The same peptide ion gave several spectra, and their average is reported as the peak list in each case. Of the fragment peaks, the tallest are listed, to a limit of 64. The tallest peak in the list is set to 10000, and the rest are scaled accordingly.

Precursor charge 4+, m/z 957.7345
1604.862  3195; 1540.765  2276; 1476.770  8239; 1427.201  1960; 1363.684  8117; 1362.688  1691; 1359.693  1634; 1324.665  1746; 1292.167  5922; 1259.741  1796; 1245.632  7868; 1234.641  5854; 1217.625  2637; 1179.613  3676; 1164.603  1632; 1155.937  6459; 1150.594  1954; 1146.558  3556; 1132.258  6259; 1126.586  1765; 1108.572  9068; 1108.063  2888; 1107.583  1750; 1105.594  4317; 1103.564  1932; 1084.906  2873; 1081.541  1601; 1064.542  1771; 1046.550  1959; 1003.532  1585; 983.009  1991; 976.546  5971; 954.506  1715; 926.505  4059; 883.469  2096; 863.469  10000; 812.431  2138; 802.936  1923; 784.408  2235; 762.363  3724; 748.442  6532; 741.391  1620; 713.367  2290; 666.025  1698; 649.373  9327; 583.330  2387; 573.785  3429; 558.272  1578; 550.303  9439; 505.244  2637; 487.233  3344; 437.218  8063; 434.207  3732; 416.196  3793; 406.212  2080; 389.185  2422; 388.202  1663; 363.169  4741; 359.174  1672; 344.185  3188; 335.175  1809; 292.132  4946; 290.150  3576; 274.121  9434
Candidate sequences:
  GSFAAAADELGRVPSALSYTMQKLEEELDVVLFDR 99%
Modifications: none | Calculated mass: 3826.9088 Da | Share of listed intensity explained: 78% | Backbone bonds with an ion: 23 of 34 | From protein: Probable HTH-type transcriptional regulator YhaJ (yhaJ, P67660) | Position in protein: 22-56 | Residues the ladder does not order: G1-F3, A7-D8, L10-R12, P14-A16, Y19-Q22, D34-R35
Labelled peaks: b3-H2O (274.121), y2 (290.150), b3 (292.132), a4 (335.175), b4 (363.169), internal MQK (388.202), a5 (406.212), b5-H2O (416.196), b5 (434.207), y3 (437.218), b6-H2O (487.233), b6 (505.244), y4 (550.303), b7-H2O (558.272), b12²⁺ (573.785), y5 (649.373), y6 (748.442), y13²⁺ (802.936), y7 (863.469), y8 (976.546), y26³⁺ (1003.532), y27³⁺ (1046.550), y17²⁺ (1064.542), y9 (1105.594), y18²⁺ (1108.063), y29³⁺ (1108.572), y30³⁺ (1132.258), b12 (1146.558), y31³⁺ (1155.937), y19²⁺ (1164.603), y32³⁺ (1179.613), y10-NH3 (1217.625), y10 (1234.641), b13 (1245.632), y22²⁺ (1292.167), b14-H2O (1324.665), y11 (1363.684), y12 (1476.770), b29²⁺ (1540.765), y13 (1604.862)

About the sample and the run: Origin (species): Escherichia coli. Method used for fragmentation: HCD.